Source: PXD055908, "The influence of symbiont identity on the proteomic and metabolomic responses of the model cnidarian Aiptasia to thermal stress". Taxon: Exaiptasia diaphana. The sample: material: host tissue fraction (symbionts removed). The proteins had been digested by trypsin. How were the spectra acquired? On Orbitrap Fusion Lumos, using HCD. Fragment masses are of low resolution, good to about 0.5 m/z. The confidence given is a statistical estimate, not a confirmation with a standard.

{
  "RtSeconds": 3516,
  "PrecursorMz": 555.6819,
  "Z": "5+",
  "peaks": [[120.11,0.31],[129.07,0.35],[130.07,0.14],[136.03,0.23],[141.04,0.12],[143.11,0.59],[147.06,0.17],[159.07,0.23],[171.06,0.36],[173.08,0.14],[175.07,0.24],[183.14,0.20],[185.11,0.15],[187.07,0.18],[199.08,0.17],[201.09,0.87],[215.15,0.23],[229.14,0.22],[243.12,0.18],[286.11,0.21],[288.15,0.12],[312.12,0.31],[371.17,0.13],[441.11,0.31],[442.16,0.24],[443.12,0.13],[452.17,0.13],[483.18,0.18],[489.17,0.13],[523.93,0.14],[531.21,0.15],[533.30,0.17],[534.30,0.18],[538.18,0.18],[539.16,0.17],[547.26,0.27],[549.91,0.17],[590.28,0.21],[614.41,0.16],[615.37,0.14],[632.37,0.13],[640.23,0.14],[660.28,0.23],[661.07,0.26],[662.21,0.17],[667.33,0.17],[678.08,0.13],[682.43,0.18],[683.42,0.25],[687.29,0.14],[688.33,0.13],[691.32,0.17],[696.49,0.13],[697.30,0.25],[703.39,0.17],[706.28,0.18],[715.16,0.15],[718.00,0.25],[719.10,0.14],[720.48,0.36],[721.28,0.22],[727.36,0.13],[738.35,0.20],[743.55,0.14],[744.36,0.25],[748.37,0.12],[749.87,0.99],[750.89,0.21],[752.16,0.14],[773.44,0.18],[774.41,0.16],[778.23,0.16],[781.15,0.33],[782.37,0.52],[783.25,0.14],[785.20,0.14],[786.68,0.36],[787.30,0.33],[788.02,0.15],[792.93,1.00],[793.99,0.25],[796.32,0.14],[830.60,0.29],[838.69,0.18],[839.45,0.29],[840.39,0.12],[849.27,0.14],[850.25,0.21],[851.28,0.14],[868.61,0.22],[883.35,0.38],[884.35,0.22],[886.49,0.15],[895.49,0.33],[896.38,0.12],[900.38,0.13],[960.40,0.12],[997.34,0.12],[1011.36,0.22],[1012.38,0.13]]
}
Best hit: VADIESAGNKLIEDGNHQSELIEHR
Confidence in the match: 0.99
Alternative assignments: none found
Mods: none | Formula: C116H188N36O43 | Precursor error: +3.6 ppm | Explained intensity: 29% | Bonds covered: 15 of 24 | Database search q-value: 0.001 | Protein match: Spectrin alpha chain (A0A913XIN2) | Protein positions: 1872-1896 | Species: Exaiptasia diaphana | Precursor neutral mass: 2773.373 Da | Residues the ladder does not order: V1-A2, S6-K10, D14-H17
Ions assigned:
175.07 y1
312.12 y2
441.11 y3
667.33 y5
796.32 y6
883.35 y7
1011.36 y8
718.00 y12²⁺
782.37 y13²⁺
895.49 y15²⁺
749.87 y20³⁺
792.93 y21³⁺
171.06 b2
286.11 b3
549.91 b11²⁺
143.11 a2
884.35 y7 isotope
1012.38 y8 isotope